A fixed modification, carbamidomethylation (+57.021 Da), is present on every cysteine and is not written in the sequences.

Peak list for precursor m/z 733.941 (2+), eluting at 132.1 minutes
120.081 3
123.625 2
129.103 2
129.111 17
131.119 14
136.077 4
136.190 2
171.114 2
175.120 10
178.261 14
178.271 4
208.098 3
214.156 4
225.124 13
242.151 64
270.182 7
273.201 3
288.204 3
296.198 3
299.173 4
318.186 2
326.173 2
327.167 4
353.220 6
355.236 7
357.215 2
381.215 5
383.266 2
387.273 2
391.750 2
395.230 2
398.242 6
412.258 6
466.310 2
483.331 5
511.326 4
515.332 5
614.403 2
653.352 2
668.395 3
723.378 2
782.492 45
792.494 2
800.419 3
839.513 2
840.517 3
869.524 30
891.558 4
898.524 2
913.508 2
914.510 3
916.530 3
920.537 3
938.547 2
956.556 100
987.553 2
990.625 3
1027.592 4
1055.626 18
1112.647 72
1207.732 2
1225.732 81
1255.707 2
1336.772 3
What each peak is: 175.120 = y1+ +R, 288.204 = y2+ +L, 387.273 = y3+ +V, 515.332 = y4+ +Q, 614.403 = y5+ +V, 782.492 = y7+ +PA, 391.750 = y7++, 869.524 = y8+ +S, 956.556 = y9+ +S, 1055.626 = y10+ +V, 1112.647 = y11+ +G, 1225.732 = y12+ +L, 242.151 = b2+ +LQ, 355.236 = b3+ +L, 412.258 = b4+ +G, 511.326 = b5+ +V, 938.547 = y9-H2O+, 1207.732 = y12-H2O+, 1336.772 = y13-NH3+, 668.395 = y13-H2O++, 225.124 = b2-NH3+, 395.230 = b4-NH3+, 214.156 = a2+, 483.331 = a5+, 171.114 = internal LG, 270.182 = internal LGV, 299.173 = internal QLG, 357.215 = internal LGVS, 398.242 = internal QLGV
Proposed sequence: LQLGVSSPAVQVLR - near certain, 99%
Modifications: none
Chemical formula: C65H115N19O19
Matched intensity: 79%
Order not shown by the fragments: L1-Q2, P8-A9

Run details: The sample analysed here came from Rhizobium etli CFN 42. Sample details: strain: CFN42; material: bacteroids from root nodules; setting: symbiosis with Phaseolus vulgaris; time: 18 days post-inoculation. Proteins were cut into peptides with trypsin. The instrument was LTQ, and the fragmentation method was HCD.